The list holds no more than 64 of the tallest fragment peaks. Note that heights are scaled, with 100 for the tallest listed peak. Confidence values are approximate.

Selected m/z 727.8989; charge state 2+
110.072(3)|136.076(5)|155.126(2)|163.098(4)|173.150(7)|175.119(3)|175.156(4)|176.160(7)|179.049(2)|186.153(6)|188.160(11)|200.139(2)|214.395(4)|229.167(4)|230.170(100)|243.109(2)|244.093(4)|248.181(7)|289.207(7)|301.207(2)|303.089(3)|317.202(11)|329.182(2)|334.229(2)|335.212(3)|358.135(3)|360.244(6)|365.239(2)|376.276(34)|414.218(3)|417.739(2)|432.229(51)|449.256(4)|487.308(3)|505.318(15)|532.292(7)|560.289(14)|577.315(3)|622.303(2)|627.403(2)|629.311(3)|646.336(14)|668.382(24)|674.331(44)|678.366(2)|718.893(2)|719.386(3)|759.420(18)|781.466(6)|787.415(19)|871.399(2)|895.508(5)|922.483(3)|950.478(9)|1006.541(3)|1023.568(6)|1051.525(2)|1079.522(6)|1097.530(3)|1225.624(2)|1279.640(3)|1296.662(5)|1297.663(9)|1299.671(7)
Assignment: [+229.1629]-SDQNIYEK[+229.1629]
How sure: 0.99
Formula: C58[13C]8H105N13[15N]2O21
Precursor mass error: +1.0 ppm
Matched intensity: 76%
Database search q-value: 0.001
Protein: U3 small nucleolar RNA-associated protein 21, putative (PF3D7_1357700, A0A5K1K903)
Position in protein: 66-73
Taxon: Plasmodium falciparum
Peaks accounted for:
136.076 → Y immonium
230.170 → cleaved tag
243.109 → int QN
244.093 → int DQ
289.207 → a1
317.202 → b1
358.135 → int DQN
376.276 → y1
414.218 → b2-H2O
432.229 → b2
487.308 → y2-H2O
505.318 → y2
532.292 → a3
560.289 → b3
646.336 → a4
668.382 → y3
674.331 → b4
718.893 → parent-H2O^2
719.386 → parent-NH3^2
759.420 → a5
781.466 → y4
787.415 → b5
895.508 → y5
922.483 → a6
950.478 → b6
1006.541 → y6-NH3
1023.568 → y6
1051.525 → a7
1079.522 → b7

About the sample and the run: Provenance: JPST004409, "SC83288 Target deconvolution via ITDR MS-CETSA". Organism: Plasmodium falciparum. Live parasite cells treated with SC83288 dose series or DMSO, heat challenged, soluble proteins digested, TMT labelled (DMSO TMT131, highest dose TMT126), pooled, high-pH reversed-phase fractionated into 20 fractions, analysed on Q Exactive. Sample details: run type: fraction series; material: live cells; treatment: SC83288 dose series and vehicle (DMSO); thermal challenge temperature: 37 °C; TMT channels: 10-point SC83288 concentration range and DMSO; fraction: 8. Protease: trypsin. Fragmentation by HCD; spectra measured on Q Exactive.